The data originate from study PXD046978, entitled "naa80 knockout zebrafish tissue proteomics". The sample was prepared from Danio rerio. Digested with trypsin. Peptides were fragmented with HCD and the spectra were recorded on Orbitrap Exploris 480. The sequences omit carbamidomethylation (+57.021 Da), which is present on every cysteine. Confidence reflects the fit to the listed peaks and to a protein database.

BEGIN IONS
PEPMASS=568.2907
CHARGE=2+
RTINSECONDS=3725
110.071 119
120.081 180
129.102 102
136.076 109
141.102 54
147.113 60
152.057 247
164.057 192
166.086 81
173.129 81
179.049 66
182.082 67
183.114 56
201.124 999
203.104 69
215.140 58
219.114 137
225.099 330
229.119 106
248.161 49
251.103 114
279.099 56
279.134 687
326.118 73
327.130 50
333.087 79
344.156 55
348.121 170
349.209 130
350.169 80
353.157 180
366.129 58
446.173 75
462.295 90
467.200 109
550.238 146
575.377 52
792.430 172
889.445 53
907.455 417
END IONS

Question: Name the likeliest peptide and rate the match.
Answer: DIDGCIITTK (almost certain)

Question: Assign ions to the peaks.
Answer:
147.11	y1 +K
248.16	y2 +T
349.21	y3 +T
462.30	y4 +I
575.38	y5 +I
792.43	y7 +GC
907.46	y8 +D
229.12	b2 +DI
129.10	y1-H2O
889.45	y8-H2O
201.12	a2
333.09	int(DGC)
446.17	int(IDGC)